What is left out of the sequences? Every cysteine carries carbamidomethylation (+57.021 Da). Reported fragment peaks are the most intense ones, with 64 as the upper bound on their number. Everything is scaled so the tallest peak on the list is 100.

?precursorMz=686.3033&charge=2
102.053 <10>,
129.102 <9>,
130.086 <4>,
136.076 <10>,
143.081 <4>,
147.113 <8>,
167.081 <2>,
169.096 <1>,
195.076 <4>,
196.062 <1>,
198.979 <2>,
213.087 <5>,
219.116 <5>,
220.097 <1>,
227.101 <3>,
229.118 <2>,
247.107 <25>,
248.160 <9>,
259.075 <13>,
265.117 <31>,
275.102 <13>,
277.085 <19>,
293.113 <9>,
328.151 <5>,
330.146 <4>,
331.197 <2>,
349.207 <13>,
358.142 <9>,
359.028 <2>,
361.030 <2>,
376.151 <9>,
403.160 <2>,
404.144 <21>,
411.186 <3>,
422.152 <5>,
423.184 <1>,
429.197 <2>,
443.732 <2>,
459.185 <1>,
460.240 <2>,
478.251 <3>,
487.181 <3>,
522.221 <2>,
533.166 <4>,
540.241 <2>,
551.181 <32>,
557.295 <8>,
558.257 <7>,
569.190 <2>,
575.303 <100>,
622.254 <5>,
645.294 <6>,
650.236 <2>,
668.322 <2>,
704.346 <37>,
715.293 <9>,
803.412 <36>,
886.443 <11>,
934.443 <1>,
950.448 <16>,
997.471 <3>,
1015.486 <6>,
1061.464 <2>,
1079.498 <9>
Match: EYEM[+15.9949]VEPETTK
Reliability: very high, 99%
PTMs: oxidation on M4
Monoisotopic mass: 1370.5912 Da
Precursor mass error: +0.6 ppm
Explained intensity: 78%
Backbone bonds with an ion: 9 of 10
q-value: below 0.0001
Organism: Sordaria macrospora
Measured neutral mass: 1370.592 Da
Residues the ladder does not order: E1-Y2
Peak annotations: 575.303 y5, 704.346 y6, 803.412 y7, 551.181 b4-H2O, 265.117 a2, 404.144 b3-H2O, 277.085 internal EM[+15.9949], 950.448 y8, 275.102 b2-H2O, 349.207 y3, 259.075 internal EM[+15.9949]-H2O, 136.076 imm Y, 102.053 a1, 248.160 y2, 1079.498 y9, 358.142 internal EM[+15.9949]V-H2O, 293.113 b2, 129.102 y1-H2O, 376.151 internal EM[+15.9949]V, 557.295 y5-H2O, 147.113 y1, 1015.486 y9-CH4SO, 328.151 internal PET, 422.152 b3, 130.086 y1-NH3, 227.101 internal EP, 478.251 y4, 331.197 y3-H2O, 229.118 internal VE, 429.197 internal PETT, 569.190 b4, 460.240 y4-H2O

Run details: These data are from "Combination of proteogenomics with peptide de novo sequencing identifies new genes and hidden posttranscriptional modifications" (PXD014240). Species of origin: Sordaria macrospora. Sample conditions: strain: R19027 (wild type); genotype: wild type; genome: PRJNA391581; material: mycelium; time: 7 days; medium: BMM liquid medium; method: trypsin digestion, pH 8. Digestion: trypsin.